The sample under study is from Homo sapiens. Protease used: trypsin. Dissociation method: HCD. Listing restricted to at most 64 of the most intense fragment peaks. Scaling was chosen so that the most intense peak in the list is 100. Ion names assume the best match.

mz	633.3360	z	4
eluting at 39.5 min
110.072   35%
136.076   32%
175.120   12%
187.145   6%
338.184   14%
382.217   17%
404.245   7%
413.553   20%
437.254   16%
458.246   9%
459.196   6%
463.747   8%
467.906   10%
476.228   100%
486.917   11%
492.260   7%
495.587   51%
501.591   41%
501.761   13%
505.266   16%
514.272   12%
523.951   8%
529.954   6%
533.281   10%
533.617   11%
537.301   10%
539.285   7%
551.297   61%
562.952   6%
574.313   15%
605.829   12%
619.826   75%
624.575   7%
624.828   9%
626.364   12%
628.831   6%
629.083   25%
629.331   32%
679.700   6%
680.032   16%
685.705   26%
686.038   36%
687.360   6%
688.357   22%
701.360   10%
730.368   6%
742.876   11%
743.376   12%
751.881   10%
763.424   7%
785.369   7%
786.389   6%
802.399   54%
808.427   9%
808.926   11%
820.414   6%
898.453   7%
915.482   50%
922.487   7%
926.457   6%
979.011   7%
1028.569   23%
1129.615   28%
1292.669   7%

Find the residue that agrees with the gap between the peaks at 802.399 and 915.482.
Spacing 113.083 -> leucine or isoleucine (L/I), residue mass 113.084.

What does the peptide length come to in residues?
It contains 21 residues.

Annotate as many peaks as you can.
y1 (175.12), y2 (338.18), y3 (437.25), y4 (574.31), y5 (688.36), y6 (802.40), y7 (915.48), y7 2+ (458.25), y8 (1028.57), y9 (1129.62), y17 3+ (685.71), b4 (476.23), b9 2+ (501.76), b10 2+ (551.30), b11 2+ (619.83), b11 3+ (413.55), b12 2+ (701.36), b12 3+ (467.91), b13 2+ (751.88), b13 3+ (501.59), b14 2+ (808.43), b14 3+ (539.29), b17 2+ (979.01), y6-NH3 (785.37), y7-NH3 (898.45), b4-NH3 (459.20), b13-H2O 2+ (742.88), b13-NH3 2+ (743.38), precursor-H2O 4+ (628.83), precursor-NH3 4+ (629.08), imm H (110.07), imm Y (136.08), precursor-NH3 4+ M+1 (629.33), y17 3+ M+1 (686.04), b14 2+ M+1 (808.93)

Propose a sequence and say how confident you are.
RFGDERGAIVHYTILNNHVYR
Est. probability: 99%

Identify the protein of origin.
Protein O-glucosyltransferase 3 (POGLUT3, Q7Z4H8), residues 185 to 205.

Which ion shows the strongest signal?
At m/z 476.228: b4, corresponding to the first 4 residues (RFGD), charge 1+.

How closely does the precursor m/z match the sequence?
With a calculated m/z of 633.3320, the error comes to +6.3 ppm.